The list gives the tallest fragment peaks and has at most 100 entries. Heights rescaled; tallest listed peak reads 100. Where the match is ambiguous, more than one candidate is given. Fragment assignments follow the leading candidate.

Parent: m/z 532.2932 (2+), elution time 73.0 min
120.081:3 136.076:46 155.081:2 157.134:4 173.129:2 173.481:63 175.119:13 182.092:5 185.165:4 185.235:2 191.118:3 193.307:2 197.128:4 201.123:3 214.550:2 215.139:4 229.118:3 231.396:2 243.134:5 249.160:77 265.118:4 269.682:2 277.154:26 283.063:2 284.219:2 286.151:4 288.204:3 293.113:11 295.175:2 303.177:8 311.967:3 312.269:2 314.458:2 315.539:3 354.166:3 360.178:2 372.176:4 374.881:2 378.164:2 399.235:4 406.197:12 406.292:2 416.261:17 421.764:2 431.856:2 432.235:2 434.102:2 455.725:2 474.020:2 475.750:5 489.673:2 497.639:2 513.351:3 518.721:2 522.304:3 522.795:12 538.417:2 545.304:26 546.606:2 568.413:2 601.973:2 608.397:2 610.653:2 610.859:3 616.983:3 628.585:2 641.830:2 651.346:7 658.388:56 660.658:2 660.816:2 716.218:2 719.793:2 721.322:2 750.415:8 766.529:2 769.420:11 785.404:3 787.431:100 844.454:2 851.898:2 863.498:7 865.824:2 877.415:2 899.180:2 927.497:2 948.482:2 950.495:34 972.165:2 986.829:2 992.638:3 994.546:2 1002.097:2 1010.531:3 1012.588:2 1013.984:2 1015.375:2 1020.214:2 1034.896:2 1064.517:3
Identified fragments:
m/z 136.076: Y immonium
m/z 175.119: y1
m/z 215.139: int EL-CO
m/z 243.134: int EL
m/z 249.160: a2
m/z 265.118: int YE-CO
m/z 277.154: b2
m/z 286.151: y2-NH3
m/z 293.113: int YE
m/z 303.177: y2
m/z 354.166: int ELE-H2O
m/z 372.176: int ELE
m/z 399.235: y3-NH3
m/z 406.197: b3
m/z 416.261: y3
m/z 475.750: y7(2+)
m/z 545.304: y4
m/z 658.388: y5
m/z 769.420: y6-H2O
m/z 787.431: y6
m/z 950.495: y7
What it could be: {"LYELELQR": "firm"}
Mods: none | Intensity explained: 63% | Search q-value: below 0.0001 | Protein match: Prokaryotic-type class I peptide chain release factors domain-containing protein (CHLRE_16g673617v5, A0A2K3CVR4) | Taxon: Chlamydomonas reinhardtii | Observed mass: 1062.572 Da

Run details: The analysed material came from Chlamydomonas reinhardtii. Enzyme used for proteolysis: trypsin. How were the spectra acquired? On Orbitrap Fusion, using HCD.